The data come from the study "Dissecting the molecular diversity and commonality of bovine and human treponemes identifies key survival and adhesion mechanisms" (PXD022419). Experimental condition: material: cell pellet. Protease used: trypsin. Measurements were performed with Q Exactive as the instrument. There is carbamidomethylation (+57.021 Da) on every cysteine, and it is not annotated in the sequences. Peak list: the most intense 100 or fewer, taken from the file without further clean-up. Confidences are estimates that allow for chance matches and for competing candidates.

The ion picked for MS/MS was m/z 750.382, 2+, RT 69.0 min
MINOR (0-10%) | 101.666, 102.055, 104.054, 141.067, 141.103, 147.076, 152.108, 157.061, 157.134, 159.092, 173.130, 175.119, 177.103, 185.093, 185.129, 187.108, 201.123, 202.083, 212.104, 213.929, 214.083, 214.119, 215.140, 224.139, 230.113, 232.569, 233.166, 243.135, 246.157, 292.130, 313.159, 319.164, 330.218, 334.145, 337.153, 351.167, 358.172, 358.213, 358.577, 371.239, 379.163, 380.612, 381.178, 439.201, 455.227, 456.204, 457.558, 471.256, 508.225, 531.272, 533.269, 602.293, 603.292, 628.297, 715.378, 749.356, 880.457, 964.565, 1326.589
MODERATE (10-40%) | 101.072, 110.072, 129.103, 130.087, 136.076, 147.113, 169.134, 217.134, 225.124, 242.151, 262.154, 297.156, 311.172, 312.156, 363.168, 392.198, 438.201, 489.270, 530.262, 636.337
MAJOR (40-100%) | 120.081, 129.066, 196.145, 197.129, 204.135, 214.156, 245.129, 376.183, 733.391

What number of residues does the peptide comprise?
A total of 14 residues.

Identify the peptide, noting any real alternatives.
QISSGFFPFIGN(deam)GK
ID confidence: secure, 99%

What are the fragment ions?
y7 733.391
a2 214.156
immonium F 120.081
y4 376.183
internal FP 245.129
y2 204.135
y5 489.270
y1-H2O 129.103
internal FP-CO 217.134
internal PFIGN(deam) 530.262
b3-NH3 312.156
y1 147.113
b2-NH3 225.124
b2 242.151
y6 636.337
a1 101.072
y1-NH3 130.087
b3-H2O 311.172
internal FFP 392.198
y8 880.457
b2-H2O 224.139
b6-H2O 602.293
internal PFI 358.213
y3 319.164
b5-H2O 455.227
y4-H2O 358.172
internal SGF 292.130
y2-NH3 187.108
internal SSGF 379.163
internal IS 201.123
internal IS-CO 173.130
b6-H2O isotope 603.292
internal SGFF 439.201
b3-NH3 isotope 313.159

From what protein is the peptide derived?
NAD-dependent epimerase/dehydratase family protein (gne, A0A0B7GSC4, Treponema phagedenis), residues 178 to 191.

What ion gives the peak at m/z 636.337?
That's y6 at m/z 636.337, in other words the last 6 residues (FIGNGK), charge 1+.